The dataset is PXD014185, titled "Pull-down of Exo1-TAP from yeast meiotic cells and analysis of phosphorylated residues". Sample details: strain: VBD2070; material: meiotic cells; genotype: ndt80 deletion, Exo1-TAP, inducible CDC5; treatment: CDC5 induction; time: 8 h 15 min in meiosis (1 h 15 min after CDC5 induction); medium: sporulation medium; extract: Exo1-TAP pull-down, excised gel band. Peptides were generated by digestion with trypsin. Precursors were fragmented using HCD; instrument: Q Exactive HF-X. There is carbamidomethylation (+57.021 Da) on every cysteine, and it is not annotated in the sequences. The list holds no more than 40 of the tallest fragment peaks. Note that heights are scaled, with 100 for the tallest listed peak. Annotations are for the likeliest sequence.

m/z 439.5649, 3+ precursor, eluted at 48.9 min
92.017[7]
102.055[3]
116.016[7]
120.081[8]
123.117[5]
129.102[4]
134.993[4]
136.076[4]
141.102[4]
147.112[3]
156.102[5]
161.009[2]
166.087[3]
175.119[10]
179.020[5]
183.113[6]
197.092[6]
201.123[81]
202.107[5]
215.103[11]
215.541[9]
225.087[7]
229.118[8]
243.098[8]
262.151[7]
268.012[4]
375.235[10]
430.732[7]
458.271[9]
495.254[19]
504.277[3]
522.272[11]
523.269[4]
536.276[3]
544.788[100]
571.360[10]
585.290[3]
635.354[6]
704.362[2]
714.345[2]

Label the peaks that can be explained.
175.119 y1 +R | 262.151 y2 +S | 375.235 y3 +L | 504.277 y4 +E | 704.362 y6 +AE | 430.732 y7++ +R | 495.254 y8++ +E | 544.788 y9++ +V | 229.118 b2 +DI | 536.276 y9-NH3++ | 201.123 a2 | 102.055 immonium E

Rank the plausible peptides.
1. DIVERAEELSR (prob. 0.99)

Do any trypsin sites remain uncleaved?
1, after R5.

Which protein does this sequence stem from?
MutS protein homolog 5 (MSH5, Q12175), residues 833 to 843.

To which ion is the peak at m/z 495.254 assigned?
m/z 495.254 is assigned as y8++, that is, the last 8 residues (ERAEELSR), charge 2+.

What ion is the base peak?
The ion y9++ gives the peak at m/z 544.788; it corresponds to the last 9 residues (VERAEELSR), charge 2+.